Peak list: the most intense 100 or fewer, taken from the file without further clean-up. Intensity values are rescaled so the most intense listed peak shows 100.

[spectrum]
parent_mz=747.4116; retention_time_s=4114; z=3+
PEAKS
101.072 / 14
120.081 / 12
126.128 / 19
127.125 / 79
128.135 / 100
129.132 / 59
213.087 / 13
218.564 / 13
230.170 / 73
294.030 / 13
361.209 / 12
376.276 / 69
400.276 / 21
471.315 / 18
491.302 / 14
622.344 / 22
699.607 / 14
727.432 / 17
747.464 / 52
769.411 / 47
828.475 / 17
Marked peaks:
376.28: y_1 +K(+229.16)
491.30: y_2 +D
622.34: y_3 +M
769.41: y_4 +F
400.28: b_2 +(+229.16)-AV
471.32: b_3 +A
727.43: b_5 +QQ
828.48: b_6 +T
101.07: imm(Q)
120.08: imm(F)
230.17: intact tag
126.13: reporter ion
127.13: reporter ion
128.14: reporter ion
129.13: reporter ion
Plausible peptides:
1. (+229.16)-AVAQQTTTVTLQFMDK(+229.16) (confidence 99%)
Modified residues: a TMT 6/10/11-plex tag on the N-terminus and a TMT 6/10/11-plex tag on K16 | Formula: C93[13C]8H168N22[15N]2O30S | Theoretical neutral mass: 2239.2288 Da | Precursor error: -7.1 ppm | Bonds covered: 8 of 15 | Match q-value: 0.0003 | Taxon: Danio rerio | Order not shown by the fragments: A1-V2, T7-Q12

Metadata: Derived from Danio rerio. Experimental condition: material: liver; time: 21 days exposure. The peptides result from digestion with trypsin. The instrument in this experiment was Q Exactive.